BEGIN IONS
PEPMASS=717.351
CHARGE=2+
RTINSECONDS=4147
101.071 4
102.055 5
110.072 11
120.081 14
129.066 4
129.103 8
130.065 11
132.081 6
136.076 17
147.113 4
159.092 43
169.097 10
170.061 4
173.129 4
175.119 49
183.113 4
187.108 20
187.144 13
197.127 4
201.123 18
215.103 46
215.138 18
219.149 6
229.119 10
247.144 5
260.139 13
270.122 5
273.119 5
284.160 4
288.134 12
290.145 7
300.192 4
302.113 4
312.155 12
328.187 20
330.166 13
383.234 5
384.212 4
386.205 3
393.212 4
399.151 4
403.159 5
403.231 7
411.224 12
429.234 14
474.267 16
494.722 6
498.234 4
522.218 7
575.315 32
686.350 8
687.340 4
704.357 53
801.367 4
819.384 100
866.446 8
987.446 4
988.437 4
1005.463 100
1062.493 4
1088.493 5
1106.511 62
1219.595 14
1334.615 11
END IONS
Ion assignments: 175.119 (y1 +R); 290.145 (y2 +D); 403.231 (y3 +L); 474.267 (y4 +A); 575.315 (y5 +T); 704.357 (y6 +E); 819.384 (y7 +D); 1005.463 (y8 +W); 1106.511 (y9 +T); 1219.595 (y10 +L); 1334.615 (y11 +D); 215.103 (b2 +VD); 328.187 (b3 +L); 429.234 (b4 +T); 273.119 (y2-NH3); 386.205 (y3-NH3); 686.350 (y6-H2O); 801.367 (y7-H2O); 987.446 (y8-H2O); 988.437 (y8-NH3); 494.722 (y8-NH3²⁺); 1088.493 (y9-H2O); 411.224 (b4-H2O); 187.108 (a2); 300.192 (a3); 187.144 (int LT-CO); 197.127 (int LT-H2O); 201.123 (int DL-CO); 215.138 (int LT); 229.119 (int DL); 260.139 (int TW-CO); 270.122 (int TW-H2O); 288.134 (int TW); 302.113 (int WD); 312.155 (int DLT-H2O); 330.166 (int DLT); 403.159 (int TWD); 102.055 (immonium E); 159.092 (immonium W)
Matches:
* VDLTWDETALDR [99%]
Share of listed intensity explained: 83%; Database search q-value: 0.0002; Precursor neutral mass: 1432.687 Da; Order not fixed by the main ion series: none

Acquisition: Species of origin: Drosophila melanogaster. For digestion, trypsin was used. Spectra from Q Exactive, fragmentation method HCD.